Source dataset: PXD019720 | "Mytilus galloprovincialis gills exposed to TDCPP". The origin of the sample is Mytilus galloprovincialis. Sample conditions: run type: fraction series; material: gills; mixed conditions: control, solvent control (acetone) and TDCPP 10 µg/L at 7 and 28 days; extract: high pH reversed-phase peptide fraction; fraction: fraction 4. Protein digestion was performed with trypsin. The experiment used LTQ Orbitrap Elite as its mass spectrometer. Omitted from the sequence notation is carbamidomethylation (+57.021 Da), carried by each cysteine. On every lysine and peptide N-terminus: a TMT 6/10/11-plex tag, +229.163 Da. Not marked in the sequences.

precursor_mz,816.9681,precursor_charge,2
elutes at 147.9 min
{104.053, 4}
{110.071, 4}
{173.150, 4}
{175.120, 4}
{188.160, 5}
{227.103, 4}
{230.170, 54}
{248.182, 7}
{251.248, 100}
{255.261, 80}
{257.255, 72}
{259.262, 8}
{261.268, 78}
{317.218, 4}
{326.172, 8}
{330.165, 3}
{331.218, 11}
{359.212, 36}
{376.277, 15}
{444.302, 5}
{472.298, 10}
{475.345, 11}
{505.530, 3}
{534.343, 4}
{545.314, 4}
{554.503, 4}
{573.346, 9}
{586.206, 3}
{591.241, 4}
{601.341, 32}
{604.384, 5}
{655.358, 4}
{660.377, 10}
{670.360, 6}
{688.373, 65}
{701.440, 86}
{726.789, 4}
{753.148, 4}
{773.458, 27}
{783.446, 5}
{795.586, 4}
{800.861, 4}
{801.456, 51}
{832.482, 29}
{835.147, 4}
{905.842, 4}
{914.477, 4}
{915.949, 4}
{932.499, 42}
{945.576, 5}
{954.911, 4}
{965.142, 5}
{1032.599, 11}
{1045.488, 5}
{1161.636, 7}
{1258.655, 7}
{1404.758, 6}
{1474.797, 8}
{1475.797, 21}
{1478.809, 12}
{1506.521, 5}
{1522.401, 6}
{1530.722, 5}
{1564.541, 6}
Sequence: ELESIMPEVK 0.99
PTMs: only the fixed ones | Molecular formula: C67[13C]8H127N13[15N]2O22S | Theoretical neutral mass: 1631.9210 Da | Mass error: +0.4 ppm | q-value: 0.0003 | Species: Mytilus galloprovincialis | Stretches of unproven order: none
Peak labels: 104.05 = Imm-M, 227.10 = PE internal, 230.17 = intact tag, 326.17 = PEV internal, 330.17 = LES internal, 331.22 = a1, 359.21 = b1, 376.28 = y1, 444.30 = a2, 472.30 = b2, 475.35 = y2, 573.35 = a3, 601.34 = b3, 604.38 = y3, 660.38 = a4, 670.36 = b4-H2O, 688.37 = b4, 701.44 = y4, 773.46 = a5, 783.45 = b5-H2O, 801.46 = b5, 832.48 = y5, 932.50 = b6, 1032.60 = y7, 1161.64 = y8